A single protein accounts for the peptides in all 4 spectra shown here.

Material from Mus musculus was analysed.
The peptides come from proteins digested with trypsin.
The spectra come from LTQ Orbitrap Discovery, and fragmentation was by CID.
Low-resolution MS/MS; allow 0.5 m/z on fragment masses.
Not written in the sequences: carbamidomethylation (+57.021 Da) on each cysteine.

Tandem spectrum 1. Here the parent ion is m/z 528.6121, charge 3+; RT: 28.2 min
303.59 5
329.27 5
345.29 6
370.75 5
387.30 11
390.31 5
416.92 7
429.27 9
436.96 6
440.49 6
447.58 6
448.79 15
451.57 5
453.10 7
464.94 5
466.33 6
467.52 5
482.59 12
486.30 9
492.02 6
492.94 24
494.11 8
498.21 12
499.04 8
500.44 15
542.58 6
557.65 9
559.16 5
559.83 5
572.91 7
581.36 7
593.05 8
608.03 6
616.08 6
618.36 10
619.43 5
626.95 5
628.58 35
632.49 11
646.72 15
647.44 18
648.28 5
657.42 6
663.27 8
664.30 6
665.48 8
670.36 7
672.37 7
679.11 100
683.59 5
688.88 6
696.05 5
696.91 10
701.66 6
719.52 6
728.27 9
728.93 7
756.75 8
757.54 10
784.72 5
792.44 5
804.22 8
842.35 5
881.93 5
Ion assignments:
466.33,y4
557.65,y9(2+)
593.05,y10(2+) +A
628.58,y11(2+) +A
679.11,y12(2+) +T
486.30,y13(3+) +V
728.27,y6 or b8
Call: AGVTAAKEKFDATM(ox)K (prob. 99%)

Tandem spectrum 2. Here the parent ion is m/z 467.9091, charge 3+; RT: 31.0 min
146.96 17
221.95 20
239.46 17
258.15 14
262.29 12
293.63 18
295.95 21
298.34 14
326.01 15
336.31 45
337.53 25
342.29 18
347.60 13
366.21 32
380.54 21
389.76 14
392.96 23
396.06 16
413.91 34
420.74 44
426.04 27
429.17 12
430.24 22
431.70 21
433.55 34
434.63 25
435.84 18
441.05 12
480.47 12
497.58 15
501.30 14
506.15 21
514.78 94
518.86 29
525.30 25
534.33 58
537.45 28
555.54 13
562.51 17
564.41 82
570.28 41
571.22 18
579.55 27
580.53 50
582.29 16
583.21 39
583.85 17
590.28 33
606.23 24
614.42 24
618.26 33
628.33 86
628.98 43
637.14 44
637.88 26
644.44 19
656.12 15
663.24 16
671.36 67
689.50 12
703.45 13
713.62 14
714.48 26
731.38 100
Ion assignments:
146.96,y1 +K
534.33,y4 +CVQ
671.36,y5 +H
336.31,y5(2+)
392.96,y6(2+) +L
644.44,y10(2+)
342.29,b3 +NAR
618.26,b5 +EF
731.38,b6 +L
366.21,b6(2+)
514.78,b8(2+) +HC
564.41,b9(2+) +V
628.33,b10(2+) +Q
Call: NAREFLHCVQK (prob. 99%)

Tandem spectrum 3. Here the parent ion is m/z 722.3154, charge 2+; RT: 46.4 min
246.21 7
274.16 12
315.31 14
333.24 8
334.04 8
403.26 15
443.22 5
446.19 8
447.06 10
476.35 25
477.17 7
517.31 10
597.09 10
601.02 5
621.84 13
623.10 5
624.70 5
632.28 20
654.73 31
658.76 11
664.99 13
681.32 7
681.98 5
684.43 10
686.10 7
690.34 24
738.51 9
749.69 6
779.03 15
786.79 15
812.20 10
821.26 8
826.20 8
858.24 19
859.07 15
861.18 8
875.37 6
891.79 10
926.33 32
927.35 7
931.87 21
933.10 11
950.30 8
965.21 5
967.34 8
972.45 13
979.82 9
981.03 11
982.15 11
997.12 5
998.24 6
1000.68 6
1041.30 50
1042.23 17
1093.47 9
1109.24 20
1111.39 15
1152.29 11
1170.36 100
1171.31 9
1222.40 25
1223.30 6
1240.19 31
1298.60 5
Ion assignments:
333.24,y3 +EGK
446.19,y4 +L
517.31,y5 +A
632.28,y6 +D
779.03,y7 +F
926.33,y8 +M(ox)
1041.30,y9 +D
1170.36,y10 +E
274.16,b2 +CL
403.26,b3 +E
664.99,b5 +DM(ox)
812.20,b6 +F
998.24,b8 +DA
1111.39,b9 +L
1240.19,b10 +E
1152.29,y10-H2O
1093.47,b9-H2O
1222.40,b10-H2O
246.21,a2
1042.23,y9 M+1
1171.31,y10 M+1
1223.30,b10-H2O M+1
Call: CLEDM(ox)FDALEGK (prob. 99%)

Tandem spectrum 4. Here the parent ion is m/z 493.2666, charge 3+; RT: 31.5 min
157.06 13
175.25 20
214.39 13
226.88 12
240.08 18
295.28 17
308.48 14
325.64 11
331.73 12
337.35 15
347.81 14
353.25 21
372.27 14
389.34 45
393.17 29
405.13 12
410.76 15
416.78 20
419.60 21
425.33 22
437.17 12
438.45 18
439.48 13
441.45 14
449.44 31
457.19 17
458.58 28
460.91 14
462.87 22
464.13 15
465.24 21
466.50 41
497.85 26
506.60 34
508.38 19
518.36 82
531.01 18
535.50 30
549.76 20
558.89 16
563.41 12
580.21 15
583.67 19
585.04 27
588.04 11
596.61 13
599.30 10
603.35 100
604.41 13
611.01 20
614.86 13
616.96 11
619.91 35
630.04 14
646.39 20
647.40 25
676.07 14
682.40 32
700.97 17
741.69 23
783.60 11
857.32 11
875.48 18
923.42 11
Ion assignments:
175.25,y1 +R
389.34,y3 +TL
518.36,y4 +E
647.40,y5 +E
875.48,y8 +GGN
438.45,y8(2+)
506.60,y9(2+) +H
563.41,y10(2+) +I
619.91,y11(2+) +L
353.25,b3 +(pyro)-QKL
466.50,b4 +I
603.35,b5 +H
372.27,y3-NH3 or y6-H2O(2+)
604.41,b5 M+1
Call: (pyro)-QKLIHGGNEETLR (prob. 99%)

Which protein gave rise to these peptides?
Carnitine O-palmitoyltransferase 2, mitochondrial (Cpt2, P52825).

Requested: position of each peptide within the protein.
QKLIHGGNEETLR (304-316), AGVTAAKEKFDATMK (425-439), NAREFLHCVQK (632-642), CLEDMFDALEGK (643-654).

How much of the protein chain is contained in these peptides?
That is 51 of 658 residues, so 8%.